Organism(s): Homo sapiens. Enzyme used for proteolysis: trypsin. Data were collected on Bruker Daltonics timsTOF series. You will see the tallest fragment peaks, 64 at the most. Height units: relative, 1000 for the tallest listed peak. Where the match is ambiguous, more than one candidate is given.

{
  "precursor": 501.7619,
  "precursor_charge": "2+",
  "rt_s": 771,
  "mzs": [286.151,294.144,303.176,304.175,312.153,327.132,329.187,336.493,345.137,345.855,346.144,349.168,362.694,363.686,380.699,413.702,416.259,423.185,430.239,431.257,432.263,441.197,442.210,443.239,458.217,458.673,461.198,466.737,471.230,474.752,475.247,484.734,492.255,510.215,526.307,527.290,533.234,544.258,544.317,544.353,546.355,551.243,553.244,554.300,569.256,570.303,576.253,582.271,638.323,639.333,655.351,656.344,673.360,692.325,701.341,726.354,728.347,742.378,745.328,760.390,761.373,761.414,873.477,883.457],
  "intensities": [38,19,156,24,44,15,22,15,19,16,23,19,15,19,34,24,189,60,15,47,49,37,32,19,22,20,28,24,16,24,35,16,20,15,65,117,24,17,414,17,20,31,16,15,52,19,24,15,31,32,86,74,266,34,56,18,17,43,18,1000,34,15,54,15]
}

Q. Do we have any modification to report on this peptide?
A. No.

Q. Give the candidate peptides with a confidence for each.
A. ELSEQIQR - 0.99

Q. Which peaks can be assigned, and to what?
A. 286.15 (y2-NH3) | 303.18 (y2) | 312.15 (b3-H2O) | 345.14 (int. SEQ) | 380.70 (y6^2+) | 416.26 (y3) | 441.20 (b4-H2O) | 526.31 (y4-H2O) | 527.29 (y4-NH3) | 544.32 (y4) | 569.26 (b5-H2O) | 655.35 (y5-H2O) | 673.36 (y5) | 742.38 (y6-H2O) | 760.39 (y6) | 873.48 (y7)

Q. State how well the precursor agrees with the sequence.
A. With a calculated m/z of 501.7644, the error comes to -4.9 ppm.

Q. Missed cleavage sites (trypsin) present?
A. There are none.

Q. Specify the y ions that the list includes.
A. y2, y3, y4, y5, y6 and y7.